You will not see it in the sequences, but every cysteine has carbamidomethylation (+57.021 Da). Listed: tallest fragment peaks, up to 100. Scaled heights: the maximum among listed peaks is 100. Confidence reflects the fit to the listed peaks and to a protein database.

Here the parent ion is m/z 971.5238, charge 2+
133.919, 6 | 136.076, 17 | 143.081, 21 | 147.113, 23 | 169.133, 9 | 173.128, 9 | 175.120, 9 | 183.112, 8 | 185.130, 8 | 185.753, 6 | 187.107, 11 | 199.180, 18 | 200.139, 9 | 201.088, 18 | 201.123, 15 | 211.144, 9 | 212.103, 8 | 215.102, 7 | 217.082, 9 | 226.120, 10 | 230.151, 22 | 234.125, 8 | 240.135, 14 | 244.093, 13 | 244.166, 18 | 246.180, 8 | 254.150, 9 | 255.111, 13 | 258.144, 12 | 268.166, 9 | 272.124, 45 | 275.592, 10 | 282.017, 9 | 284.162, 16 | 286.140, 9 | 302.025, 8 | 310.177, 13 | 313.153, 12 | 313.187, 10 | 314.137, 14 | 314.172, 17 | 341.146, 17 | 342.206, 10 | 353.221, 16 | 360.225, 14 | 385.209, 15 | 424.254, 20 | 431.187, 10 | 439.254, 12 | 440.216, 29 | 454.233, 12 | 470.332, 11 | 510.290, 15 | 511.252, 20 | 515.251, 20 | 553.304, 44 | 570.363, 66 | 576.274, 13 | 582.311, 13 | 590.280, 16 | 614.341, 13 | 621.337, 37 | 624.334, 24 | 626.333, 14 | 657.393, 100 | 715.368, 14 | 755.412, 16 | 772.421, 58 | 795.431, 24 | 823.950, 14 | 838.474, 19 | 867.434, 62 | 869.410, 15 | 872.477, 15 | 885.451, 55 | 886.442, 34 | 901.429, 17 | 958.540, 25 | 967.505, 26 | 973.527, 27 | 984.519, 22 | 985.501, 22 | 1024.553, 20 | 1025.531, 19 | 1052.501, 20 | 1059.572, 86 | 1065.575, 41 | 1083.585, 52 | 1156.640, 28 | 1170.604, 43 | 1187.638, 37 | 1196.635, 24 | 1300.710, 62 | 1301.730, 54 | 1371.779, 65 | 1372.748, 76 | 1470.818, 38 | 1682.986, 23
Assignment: AAELSVALQSTVDSPLNVK (very strong, 99%)
Mods: none
Monoisotopic mass: 1941.0419 Da
Precursor error: -4.5 ppm
Matched intensity: 35%
Bond coverage: 13 of 18
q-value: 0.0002
Source protein: Cytochrome b-c1 complex subunit 2, mitochondrial (QCR2, P83782)
Protein's organism: Candida albicans
Order not shown by the fragments: V6-A7, S10-V12, P15-L16
Identified fragments: b2 (143.08), y1 (147.11), int SVA-H2O (240.14), y2 (246.18), int SVA (258.14), b3 (272.12), int ALQ (313.19), int AEL (314.17), y3 (360.23), b4 (385.21), int PLNV (424.25), b5-H2O (454.23), b6-H2O (553.30), y5 (570.36), b7-H2O (624.33), y6 (657.39), y7 (772.42), y10 (1059.57), y11-NH3 (1170.60), y11 (1187.64), y12 (1300.71), y14 (1470.82)

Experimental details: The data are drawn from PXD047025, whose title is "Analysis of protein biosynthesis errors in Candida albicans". Species sampled: Candida albicans. Recorded for this sample: strain: T0; genotype: wild type; material: cells; medium: YPD; time: exponential phase (OD 1.0-1.5). Protein cleavage by trypsin. Mass spectrometer: Q Exactive.